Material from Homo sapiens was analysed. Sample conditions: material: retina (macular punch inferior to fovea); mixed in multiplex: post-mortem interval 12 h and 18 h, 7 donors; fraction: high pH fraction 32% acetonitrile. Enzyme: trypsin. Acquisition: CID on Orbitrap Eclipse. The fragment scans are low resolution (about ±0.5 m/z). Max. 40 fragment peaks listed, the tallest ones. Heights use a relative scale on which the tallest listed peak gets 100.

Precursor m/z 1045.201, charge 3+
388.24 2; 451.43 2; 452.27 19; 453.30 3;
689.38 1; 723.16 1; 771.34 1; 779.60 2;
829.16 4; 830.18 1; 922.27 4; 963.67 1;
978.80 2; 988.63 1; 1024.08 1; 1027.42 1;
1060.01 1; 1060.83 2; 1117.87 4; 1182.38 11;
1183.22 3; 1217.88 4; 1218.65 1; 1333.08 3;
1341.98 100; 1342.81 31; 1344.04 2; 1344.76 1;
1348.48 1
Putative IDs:
* (+304.21)-M(+15.99)PC(+47.98)AEDYLSVVLNQLC(+57.02)VLHEK(+304.21) | probable
Modifications: a TMTpro tag on the N-terminus, oxidation on M1, trioxidation on C3, carbamidomethylation on C16 and a TMTpro tag on K21; Calculated mass: 3132.5791 Da; Share of listed intensity explained: 72%; Protein: Albumin (ALB, P02768); Location: 470-490; Residues whose order the peaks leave open: P2-C3, D6-Y7, S9-V10, V11-E20
Assignments:
y1 451.43
y11^2 829.16
y13^2 922.27
y14^2 978.80
y16^2 1117.87
y17^2 1182.38
y18^2 1217.88
y20^2 1341.98
b1 452.27
b1 iso1 453.30